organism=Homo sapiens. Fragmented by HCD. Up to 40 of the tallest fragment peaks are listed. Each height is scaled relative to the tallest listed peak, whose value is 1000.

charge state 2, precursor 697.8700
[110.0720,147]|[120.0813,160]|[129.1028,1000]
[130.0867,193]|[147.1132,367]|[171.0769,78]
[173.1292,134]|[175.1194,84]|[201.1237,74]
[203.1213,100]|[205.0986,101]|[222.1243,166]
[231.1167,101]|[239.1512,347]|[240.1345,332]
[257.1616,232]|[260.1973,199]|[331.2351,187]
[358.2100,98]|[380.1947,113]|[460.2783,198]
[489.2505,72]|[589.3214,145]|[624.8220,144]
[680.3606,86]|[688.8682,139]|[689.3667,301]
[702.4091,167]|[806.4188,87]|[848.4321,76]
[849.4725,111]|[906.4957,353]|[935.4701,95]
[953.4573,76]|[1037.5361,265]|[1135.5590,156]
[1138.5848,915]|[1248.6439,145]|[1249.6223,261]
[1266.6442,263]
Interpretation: KQTMGFLEEALK - 99%
PTMs: none; Chemical formula: C62H103N15O19S; Calculated mass: 1393.7275 Da; Protein: Exocyst complex component 8 (EXOC8, Q8IYI6); Species: Homo sapiens; Order not fixed by the main ion series: none
Peak labels: 129.1028 y1-H2O | 1138.5848 y10 | 147.1132 y1 | 906.4957 y8 | 239.1512 b2-H2O | 240.1345 b2-NH3 | 689.3667 precursor-NH3^2+ | 1037.5361 y9 | 1266.6442 y11 | 1249.6223 y11-NH3 | 257.1616 b2 | 260.1973 y2 | 460.2783 y4 | 130.0867 y1-NH3 | 331.2351 y3 | 702.4091 y6 | 120.0813 immonium F | 1135.5590 b10 | 589.3214 y5 | 1248.6439 b11 | 624.8220 b11^2+ | 688.8682 precursor-H2O^2+ | 849.4725 y7 | 205.0986 internal GF | 358.2100 b3 | 935.4701 b8 | 806.4188 b7 | 489.2505 b4